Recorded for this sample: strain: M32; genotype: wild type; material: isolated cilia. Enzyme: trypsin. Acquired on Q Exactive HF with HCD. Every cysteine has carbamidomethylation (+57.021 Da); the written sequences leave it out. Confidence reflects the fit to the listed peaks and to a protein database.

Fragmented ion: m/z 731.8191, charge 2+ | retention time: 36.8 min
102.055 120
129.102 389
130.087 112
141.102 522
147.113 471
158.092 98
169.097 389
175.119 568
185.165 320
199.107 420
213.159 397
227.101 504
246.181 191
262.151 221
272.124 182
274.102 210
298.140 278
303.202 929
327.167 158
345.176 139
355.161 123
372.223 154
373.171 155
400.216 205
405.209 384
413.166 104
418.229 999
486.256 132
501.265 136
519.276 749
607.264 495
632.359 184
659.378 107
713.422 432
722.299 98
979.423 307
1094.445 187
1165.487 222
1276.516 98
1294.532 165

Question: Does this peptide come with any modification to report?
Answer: No, nothing to report.

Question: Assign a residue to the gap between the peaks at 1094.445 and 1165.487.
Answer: The spacing comes out at 71.042. That corresponds to alanine (A), residue mass 71.037.

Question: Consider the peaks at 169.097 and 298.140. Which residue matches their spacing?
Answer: The spacing of 129.043 matches glutamate (E), whose residue mass is 129.043.

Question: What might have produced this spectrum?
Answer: APEADGTVDSDTER
How sure: 0.99

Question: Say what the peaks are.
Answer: imm E at 102.055 | a2 at 141.102 | y1-NH3 at 158.092 | b2 at 169.097 | y1 at 175.119 | internal-DGT at 274.102 | b3 at 298.140 | internal-DGTV at 373.171 | y3 at 405.209 | internal-PEAD at 413.166 | y5 at 607.264 | y6 at 722.299 | y9 at 979.423 | y10 at 1094.445 | y11 at 1165.487 | y12-H2O at 1276.516 | y12 at 1294.532

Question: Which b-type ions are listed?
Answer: b2 and b3.

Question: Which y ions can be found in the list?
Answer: y1, y3, y5, y6, y9, y10, y11 and y12.

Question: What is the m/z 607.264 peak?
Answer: m/z 607.264 corresponds to y5, i.e. the last 5 residues (SDTER), charge 1+.